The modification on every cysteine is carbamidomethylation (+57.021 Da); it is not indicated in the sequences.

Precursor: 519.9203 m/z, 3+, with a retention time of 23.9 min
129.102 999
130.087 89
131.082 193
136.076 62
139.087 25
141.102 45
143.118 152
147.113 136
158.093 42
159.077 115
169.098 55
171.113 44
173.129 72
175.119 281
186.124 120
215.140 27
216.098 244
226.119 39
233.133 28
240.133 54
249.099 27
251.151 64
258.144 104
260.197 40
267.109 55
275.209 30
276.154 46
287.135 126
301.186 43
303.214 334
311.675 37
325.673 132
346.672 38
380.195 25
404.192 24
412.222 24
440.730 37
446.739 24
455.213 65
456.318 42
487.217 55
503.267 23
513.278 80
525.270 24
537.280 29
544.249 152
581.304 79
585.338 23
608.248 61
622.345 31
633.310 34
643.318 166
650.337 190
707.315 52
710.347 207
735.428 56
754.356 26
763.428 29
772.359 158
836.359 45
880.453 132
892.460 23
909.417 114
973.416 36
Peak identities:
  175.119 y1
  404.192 y3
  608.248 y5
  707.315 y6
  836.359 y7
  973.416 y8
  487.217 y8^2
  186.124 b2
  585.338 b6
  158.093 y1-NH3
  267.109 y4-H2O^2
  544.249 y5-CH4SO
  643.318 y6-CH4SO
  772.359 y7-CH4SO
  909.417 y8-CH4SO
  455.213 y8-CH4SO^2
  169.098 b2-NH3
Interpretation: GKTNALHEVGM[+15.9949]NDR, 0.90
Mods: oxidation on M11
Calculated mass: 1556.7365 Da
Cleavages seen: 7 of 13
Species: Treponema denticola
Measured neutral mass: 1556.739 Da
Order not fixed by the main ion series: G1-K2, T3-L6, G10-M11, N12-D13
Probably mixed in: NRLEHIEK, 2+, precursor 519.79. Ions: y1 147.113, y2 276.154, b4 513.278, b5 650.337, b6 763.428, b7 892.460

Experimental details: Sample species: Treponema denticola ATCC 35405. The sample: strain: ATCC 35405. The protein sample was treated with trypsin for digestion. Acquired on Q Exactive with HCD.